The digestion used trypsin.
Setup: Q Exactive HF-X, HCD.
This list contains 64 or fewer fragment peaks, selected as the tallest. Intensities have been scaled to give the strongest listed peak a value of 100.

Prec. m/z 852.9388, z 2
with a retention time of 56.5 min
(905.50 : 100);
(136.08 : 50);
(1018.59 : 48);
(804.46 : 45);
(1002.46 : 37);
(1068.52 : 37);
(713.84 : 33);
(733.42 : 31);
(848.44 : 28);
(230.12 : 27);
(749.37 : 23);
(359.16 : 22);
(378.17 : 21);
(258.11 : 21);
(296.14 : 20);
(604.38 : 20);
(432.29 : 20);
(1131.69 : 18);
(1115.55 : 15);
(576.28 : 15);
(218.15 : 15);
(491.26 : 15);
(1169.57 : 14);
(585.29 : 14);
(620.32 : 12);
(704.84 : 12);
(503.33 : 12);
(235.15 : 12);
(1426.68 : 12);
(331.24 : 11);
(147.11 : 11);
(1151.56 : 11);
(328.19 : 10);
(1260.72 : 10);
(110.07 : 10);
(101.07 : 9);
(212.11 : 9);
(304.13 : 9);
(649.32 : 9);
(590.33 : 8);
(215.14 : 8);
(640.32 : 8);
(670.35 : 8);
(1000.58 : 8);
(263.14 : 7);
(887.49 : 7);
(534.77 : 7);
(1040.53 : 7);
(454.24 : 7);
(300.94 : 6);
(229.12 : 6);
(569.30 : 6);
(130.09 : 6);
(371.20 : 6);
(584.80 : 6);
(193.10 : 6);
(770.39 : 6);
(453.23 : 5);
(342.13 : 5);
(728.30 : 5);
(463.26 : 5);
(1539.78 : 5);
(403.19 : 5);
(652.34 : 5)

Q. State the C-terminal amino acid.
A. The residue is lysine (K).

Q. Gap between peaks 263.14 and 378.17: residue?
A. Delta = 115.03; match: aspartate (D) (residue mass 115.03).

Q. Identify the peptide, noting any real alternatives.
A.
- YVDLVIPEEAWDQK (0.99)

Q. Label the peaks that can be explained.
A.
y1: 147.11
y4: 576.28
y8: 1002.46
y9: 1115.55
b2: 263.14
b3: 378.17
b4: 491.26
b5: 590.33
y1-NH3: 130.09
a2: 235.15
a4: 463.26
int. VDL: 328.19
int. PEEAWD: 728.30
imm(Q): 101.07
imm(Y): 136.08
Likely co-fragmented peptide: SAHPNIEVGYTQELLTAETATLAK (3+, m/z 853.13): y2 218.15, b3 296.14, y3 331.24, y4 432.29, y5 503.33, y6 604.38, b6 620.32, y7 733.42, b7 749.37, y8 804.46, b8 848.44, y10 1018.59, b10 1068.52, b11 1169.57, y12 1260.72, b13 1426.68